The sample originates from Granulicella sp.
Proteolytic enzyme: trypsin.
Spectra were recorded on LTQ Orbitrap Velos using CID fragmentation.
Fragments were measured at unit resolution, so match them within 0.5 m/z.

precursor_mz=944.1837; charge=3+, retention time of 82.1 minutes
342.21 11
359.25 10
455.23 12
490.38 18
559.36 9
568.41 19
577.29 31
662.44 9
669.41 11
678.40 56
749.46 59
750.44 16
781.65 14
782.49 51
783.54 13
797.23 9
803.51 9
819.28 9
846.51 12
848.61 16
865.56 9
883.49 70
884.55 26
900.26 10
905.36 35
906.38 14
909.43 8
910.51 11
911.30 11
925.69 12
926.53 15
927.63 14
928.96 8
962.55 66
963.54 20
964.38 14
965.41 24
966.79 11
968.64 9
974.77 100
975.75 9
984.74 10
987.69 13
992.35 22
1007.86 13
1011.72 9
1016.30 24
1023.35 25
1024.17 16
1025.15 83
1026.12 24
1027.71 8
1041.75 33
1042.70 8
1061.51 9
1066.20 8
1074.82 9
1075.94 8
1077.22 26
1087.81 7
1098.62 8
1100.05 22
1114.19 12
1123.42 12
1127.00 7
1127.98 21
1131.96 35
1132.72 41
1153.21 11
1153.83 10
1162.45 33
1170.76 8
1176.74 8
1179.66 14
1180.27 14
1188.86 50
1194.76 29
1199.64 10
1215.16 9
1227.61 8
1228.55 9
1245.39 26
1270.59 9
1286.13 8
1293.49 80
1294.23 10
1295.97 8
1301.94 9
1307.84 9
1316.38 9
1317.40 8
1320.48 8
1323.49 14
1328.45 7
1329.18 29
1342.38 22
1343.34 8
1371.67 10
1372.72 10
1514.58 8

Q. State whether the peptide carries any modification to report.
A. No modification to report.

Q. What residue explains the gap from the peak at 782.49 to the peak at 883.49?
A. Peak-to-peak difference 101.00; matches threonine (T), residue mass 101.05.

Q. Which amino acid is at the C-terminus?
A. R = arginine.

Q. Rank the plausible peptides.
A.
1. DLLLLDVTPLTLSIETMGGVATGMITR	confident

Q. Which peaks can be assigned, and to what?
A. 342.21 = b3+ | 455.23 = b4+ | 559.36 = y5-H2O+ | 568.41 = b5+ | 577.29 = y5+ | 662.44 = y13++ | 678.40 = y6+ | 749.46 = y7+ | 750.44 = y7+ 13C | 782.49 = b7+ | 783.54 = b7+ 13C | 819.28 = b15++ or y16++ | 848.61 = y8+ | 865.56 = b8-H2O+ | 883.49 = b8+ | 884.55 = b8+ 13C | 905.36 = y9+ | 906.38 = y9+ 13C | 962.55 = y10+ | 974.77 = y19++ | 992.35 = b19++ | 1025.15 = y20++ | 1041.75 = b20++ | 1074.82 = y21++ | 1077.22 = b21++ | 1131.96 = y22++ | 1176.74 = b11-H2O+ | 1188.86 = y23++ | 1194.76 = b11+ | 1245.39 = y24++ | 1301.94 = y25++ | 1307.84 = b12+

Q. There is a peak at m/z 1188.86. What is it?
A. m/z 1188.86 = y23++; the last 23 residues (LDVTPLTLSIETMGGVATGMITR), charge 2+.

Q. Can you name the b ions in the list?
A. b3, b4, b5, b7, b8, b11, b12, b19, b20 and b21.

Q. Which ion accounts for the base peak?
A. m/z 974.77 = y19++; the last 19 residues (PLTLSIETMGGVATGMITR), charge 2+.

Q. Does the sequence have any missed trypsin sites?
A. None were missed.